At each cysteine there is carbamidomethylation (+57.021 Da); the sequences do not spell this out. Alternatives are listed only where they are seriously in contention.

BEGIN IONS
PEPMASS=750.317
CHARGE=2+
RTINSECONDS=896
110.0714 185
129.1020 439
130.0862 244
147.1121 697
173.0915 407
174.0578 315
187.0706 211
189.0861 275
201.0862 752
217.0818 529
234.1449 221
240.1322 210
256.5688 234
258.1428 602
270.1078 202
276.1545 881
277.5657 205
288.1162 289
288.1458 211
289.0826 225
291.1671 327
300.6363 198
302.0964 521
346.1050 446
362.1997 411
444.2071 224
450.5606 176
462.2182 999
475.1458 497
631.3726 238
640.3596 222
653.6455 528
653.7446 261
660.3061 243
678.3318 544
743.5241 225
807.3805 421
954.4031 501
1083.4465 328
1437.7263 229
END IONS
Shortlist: {"AESEEM(ox)ETSQAGSK": 0.99}
Calculated monoisotopic mass: 1498.6093 Da | Matched intensity: 39% | Bonds covered: 10 of 13 | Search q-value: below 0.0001 | Species: Mus musculus | Observed mass: 1498.619 Da | Residues whose order the peaks leave open: A1-E2, T8-Q10
Peaks accounted for:
129.1020  y1-H2O
130.0862  y1-NH3
147.1121  y1
173.0915  a2
201.0862  b2
234.1449  y2
270.1078  b3-H2O
288.1162  b3
291.1671  y3
362.1997  y4
678.3318  y7
807.3805  y8
954.4031  y9
1083.4465  y10

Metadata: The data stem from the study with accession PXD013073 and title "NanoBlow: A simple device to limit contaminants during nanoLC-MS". Biological source: Mus musculus. Experimental condition: material: brain tryptic digest; dose: 100 ng peptide injected. The protein sample was treated with trypsin for digestion. Recorded with HCD fragmentation (instrument: Q Exactive).